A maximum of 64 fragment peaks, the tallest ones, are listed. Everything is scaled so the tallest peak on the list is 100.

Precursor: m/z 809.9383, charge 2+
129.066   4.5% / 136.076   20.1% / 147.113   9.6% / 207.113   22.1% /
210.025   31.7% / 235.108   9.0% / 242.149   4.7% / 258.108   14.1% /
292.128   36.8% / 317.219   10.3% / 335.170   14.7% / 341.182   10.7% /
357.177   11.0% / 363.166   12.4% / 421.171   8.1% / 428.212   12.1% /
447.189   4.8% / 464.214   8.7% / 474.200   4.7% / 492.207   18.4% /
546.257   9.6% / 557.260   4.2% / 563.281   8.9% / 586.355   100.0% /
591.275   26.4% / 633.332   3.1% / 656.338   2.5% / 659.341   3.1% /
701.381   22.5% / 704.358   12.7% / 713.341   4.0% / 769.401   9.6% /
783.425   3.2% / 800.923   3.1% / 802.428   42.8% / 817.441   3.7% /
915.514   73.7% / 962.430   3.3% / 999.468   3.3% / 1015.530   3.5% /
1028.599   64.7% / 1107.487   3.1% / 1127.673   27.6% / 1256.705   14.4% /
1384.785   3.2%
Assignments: 586.355 is y6 | 915.514 is y9 | 1028.599 is y10 | 802.428 is y8 | 292.128 is b3 | 1127.673 is y11 | 591.275 is b6 | 701.381 is y7 | 207.113 is a2 | 136.076 is Y immonium | 492.207 is b5 | 335.170 is a4 | 1256.705 is y12 | 258.108 is int GAE | 704.358 is b7 | 363.166 is b4 | 357.177 is int GAEV | 341.182 is int PATA | 317.219 is y3 | 147.113 is y1 | 235.108 is b2 | 563.281 is a6 | 464.214 is a5 | 421.171 is int YGAE | 474.200 is b5-H2O | 129.066 is int GA | 817.441 is b8 | 800.923 is p-H2O²⁺
ID: AYGAEVILTDPATAVK
P(correct): 0.99
Other possibilities: none
Modified residues: none | Calculated mass: 1617.8614 Da | Matched intensity: 85% | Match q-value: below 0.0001 | Source protein: Bifunctional L-3-cyanoalanine synthase/cysteine synthase (cysl-2, O45679) | Residues: 112-127 | Measured neutral mass: 1617.862 Da

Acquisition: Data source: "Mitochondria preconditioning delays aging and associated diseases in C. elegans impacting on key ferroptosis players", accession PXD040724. Species: Caenorhabditis elegans. The proteins were cleaved with trypsin. Spectra from Q Exactive.